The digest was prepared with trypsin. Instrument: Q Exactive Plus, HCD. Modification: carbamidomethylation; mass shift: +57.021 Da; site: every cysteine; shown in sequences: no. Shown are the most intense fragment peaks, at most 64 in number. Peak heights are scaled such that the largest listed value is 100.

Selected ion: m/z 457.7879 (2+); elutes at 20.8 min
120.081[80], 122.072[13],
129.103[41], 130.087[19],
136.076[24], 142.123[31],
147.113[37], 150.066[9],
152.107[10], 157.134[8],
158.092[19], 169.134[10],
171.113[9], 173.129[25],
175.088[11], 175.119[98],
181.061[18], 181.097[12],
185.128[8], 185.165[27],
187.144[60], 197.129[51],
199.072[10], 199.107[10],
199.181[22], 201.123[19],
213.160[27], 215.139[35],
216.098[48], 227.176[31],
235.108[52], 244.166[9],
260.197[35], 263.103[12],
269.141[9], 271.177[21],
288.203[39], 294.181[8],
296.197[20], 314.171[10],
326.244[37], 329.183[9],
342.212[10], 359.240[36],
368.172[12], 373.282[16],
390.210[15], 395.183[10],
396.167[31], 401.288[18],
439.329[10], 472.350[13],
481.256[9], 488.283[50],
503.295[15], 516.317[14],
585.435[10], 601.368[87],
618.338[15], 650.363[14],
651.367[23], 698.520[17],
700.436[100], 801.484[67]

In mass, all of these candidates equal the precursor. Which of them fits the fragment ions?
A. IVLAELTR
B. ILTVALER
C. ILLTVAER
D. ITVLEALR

The answer is D. Matching the b and y ions to the spectrum gives 4 for A, 5 for B, 3 for C and 8 for D.

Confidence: confident, 99%
Assignments:
157.134 int AL-CO
158.092 y1-NH3
173.129 int TV-CO
175.119 y1
185.128 int AL
185.165 int VL-CO
187.144 a2
197.129 b2-H2O
201.123 int TV
213.160 int VL
215.139 b2
271.177 y2-NH3
288.203 y2
296.197 b3-H2O
314.171 int LEA
342.212 y3-NH3
359.240 y3
488.283 y4
601.368 y5
700.436 y6
801.484 y7